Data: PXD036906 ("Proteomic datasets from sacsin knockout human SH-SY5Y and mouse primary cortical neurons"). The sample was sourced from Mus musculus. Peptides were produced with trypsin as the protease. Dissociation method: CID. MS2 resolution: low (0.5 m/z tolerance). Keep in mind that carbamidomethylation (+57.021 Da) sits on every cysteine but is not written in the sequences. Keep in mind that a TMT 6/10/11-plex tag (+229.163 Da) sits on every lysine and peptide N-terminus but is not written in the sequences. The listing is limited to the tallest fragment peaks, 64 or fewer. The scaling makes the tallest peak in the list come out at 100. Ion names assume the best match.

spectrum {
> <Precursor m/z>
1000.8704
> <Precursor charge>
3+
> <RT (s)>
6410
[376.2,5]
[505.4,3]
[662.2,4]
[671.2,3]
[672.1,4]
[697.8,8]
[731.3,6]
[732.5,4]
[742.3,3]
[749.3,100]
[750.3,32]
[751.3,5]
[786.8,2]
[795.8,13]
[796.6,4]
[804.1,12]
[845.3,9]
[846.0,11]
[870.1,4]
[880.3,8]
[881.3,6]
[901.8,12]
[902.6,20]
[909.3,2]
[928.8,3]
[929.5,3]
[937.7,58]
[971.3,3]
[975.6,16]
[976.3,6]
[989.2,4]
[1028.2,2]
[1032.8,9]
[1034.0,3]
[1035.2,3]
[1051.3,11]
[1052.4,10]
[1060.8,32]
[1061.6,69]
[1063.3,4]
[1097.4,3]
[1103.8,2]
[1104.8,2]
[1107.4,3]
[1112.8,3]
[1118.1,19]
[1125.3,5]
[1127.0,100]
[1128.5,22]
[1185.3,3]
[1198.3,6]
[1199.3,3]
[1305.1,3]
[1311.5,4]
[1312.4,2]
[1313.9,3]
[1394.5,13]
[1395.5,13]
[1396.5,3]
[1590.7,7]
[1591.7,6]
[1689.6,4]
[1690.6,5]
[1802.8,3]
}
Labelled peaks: y1 376.2, b11++ 697.8, y4-H2O 731.3, b4 742.3, y4 749.3, y4 isotope 750.3, b13-H2O++ 786.8, b13++ 795.8, y12++ 804.1, b14++ 845.3, b5 870.1, y5 880.3, y5 isotope 881.3, b15++ 901.8, y15++ 937.7, b6 971.3, b16++ 975.6, b7 1028.2, b17++ 1032.8, y7 1051.3, b18++ 1061.6, b19++ 1127.0, y8 1198.3, y8 isotope 1199.3, y9 1311.5, y9 isotope 1312.4, b11 1394.5, b11 isotope 1395.5, b13 1590.7, b13 isotope 1591.7, b14 1689.6, b14 isotope 1690.6, b15 1802.8
Sequence: GYYEQTGVGPLPVVLFNGMPFEK
Estimated confidence: 99%
Modified residues: only the fixed ones
Chemical formula: C136[13C]8H216N28[15N]2O37S
Monoisotopic mass: 2999.5872 Da
Precursor mass error: +0.7 ppm
Backbone bonds with an ion: 14 of 22
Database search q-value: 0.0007
From protein: UDP-glucose:glycoprotein glucosyltransferase 1 (Uggt1, Q6P5E4)
Observed mass: 2999.589 Da